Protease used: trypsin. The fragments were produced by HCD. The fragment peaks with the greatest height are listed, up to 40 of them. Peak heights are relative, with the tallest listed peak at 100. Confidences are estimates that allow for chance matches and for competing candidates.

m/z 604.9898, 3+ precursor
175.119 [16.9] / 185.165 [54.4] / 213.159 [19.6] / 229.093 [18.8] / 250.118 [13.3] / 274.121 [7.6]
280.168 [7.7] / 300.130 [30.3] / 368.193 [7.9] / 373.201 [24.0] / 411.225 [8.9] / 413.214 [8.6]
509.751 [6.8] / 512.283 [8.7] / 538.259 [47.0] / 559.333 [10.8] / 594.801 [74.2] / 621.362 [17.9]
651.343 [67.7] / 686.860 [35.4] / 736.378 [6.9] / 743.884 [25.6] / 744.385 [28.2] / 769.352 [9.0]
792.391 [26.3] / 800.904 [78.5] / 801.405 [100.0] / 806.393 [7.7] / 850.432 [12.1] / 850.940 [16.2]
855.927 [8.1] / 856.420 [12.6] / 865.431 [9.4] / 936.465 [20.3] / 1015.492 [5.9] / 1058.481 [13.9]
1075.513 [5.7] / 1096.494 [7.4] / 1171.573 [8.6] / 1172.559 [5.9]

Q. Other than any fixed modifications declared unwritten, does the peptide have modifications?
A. None.

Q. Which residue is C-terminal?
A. It is arginine (R).

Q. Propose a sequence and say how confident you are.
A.
1. LVNNAILGGTDADRVER: secure, 99%

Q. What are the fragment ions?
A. y1 = 175.119, a2 = 185.165, b2 = 213.159, NN internal = 229.093, y4(2+) = 280.168, NNA internal = 300.130, y6(2+) = 373.201, NNAI internal = 413.214, y9(2+) = 509.751, b5 = 512.283, y10(2+) = 538.259, y4 = 559.333, y11(2+) = 594.801, y12(2+) = 651.343, y13(2+) = 686.860, y14(2+) = 743.884, y14(2+) isotope = 744.385, y15-NH3(2+) = 792.391, y15(2+) = 800.904, y15(2+) isotope = 801.405, y16(2+) = 850.432, y16(2+) isotope = 850.940, y10-NH3 = 1058.481, y10 = 1075.513, y11-NH3 = 1171.573

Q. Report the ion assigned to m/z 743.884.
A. m/z 743.884 corresponds to y14(2+), i.e. the last 14 residues (NAILGGTDADRVER), charge 2+.

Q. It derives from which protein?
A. Pyruvate dehydrogenase E1 component (B9G79_16325, A0A1Z3NC53, Bdellovibrio bacteriovorus), residues 219 to 235.

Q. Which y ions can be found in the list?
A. y1, y4, y6, y9, y10, y11, y12, y13, y14, y15 and y16.